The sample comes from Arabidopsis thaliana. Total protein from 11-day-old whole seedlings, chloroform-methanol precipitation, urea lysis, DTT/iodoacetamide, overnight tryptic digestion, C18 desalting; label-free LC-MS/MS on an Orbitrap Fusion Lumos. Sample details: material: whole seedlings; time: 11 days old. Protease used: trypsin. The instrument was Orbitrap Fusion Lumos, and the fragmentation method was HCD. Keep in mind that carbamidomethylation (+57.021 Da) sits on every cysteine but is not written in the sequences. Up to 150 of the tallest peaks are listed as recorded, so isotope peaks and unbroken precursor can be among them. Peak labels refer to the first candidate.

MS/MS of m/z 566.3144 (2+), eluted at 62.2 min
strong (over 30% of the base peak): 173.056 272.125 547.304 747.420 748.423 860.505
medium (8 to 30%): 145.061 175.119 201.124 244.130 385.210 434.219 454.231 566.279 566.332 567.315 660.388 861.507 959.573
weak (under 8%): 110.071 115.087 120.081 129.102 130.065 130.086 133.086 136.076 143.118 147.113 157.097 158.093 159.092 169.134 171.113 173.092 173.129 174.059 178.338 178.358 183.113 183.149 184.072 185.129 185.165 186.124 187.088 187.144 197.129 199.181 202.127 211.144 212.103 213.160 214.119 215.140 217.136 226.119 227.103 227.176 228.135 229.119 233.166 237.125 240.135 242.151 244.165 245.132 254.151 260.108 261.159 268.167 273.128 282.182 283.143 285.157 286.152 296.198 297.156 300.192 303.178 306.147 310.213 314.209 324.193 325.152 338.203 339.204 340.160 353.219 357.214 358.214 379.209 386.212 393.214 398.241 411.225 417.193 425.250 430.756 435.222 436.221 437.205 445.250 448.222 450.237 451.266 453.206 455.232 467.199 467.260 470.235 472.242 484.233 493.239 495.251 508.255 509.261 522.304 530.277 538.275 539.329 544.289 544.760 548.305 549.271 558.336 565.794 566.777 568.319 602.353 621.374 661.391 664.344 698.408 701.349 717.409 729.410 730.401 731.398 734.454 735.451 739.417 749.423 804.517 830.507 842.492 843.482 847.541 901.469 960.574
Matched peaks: 175.119 y1 +R, 303.178 y2 +Q, 434.219 y3 +M, 547.304 y4 +L, 660.388 y5 +I, 747.420 y6 +S, 860.505 y7 +I, 430.756 y7++, 959.573 y8 +V, 173.056 b1 +[Carbamyl]-E, 272.125 b2 +V, 385.210 b3 +I, 472.242 b4 +S, 698.408 b6 +IL, 158.093 y1-NH3, 286.152 y2-NH3, 417.193 y3-NH3, 530.277 y4-NH3, 729.410 y6-H2O, 730.401 y6-NH3, 842.492 y7-H2O, 843.482 y7-NH3, 454.231 b4-H2O, 145.061 a1, 244.130 a2, 357.214 a3, 173.129 int IS-CO, 183.113 int IS-H2O, 185.165 int VI-CO, 199.181 int IL-CO, 201.124 int IS, 213.160 int VI, 217.136 int LM-CO, 227.176 int IL, 245.132 int LM, 260.108 int MQ, 282.182 int VIS-H2O, 296.198 int ISI-H2O, 300.192 int VIS, 314.209 int ISI, 358.214 int ILM, 445.250 int SILM, 174.059 b1 iso1, 202.127 int IS iso1, 273.128 b2 iso1, 386.212 b3 iso1, 435.222 y3 iso1, 436.221 y3 iso2, 455.232 b4-H2O iso1, 548.305 y4 iso1, 661.391 y5 iso1, 731.398 y6-NH3 iso1, 748.423 y6 iso1, 749.423 y6 iso2, 861.507 y7 iso1, 960.574 y8 iso1
Match: [Carbamyl]-EVISILMQR
How sure: 90%
Chemical formula: C48H86N14O15S; Calculated monoisotopic mass: 1130.6118 Da; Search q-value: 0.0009; Observed mass: 1130.614 Da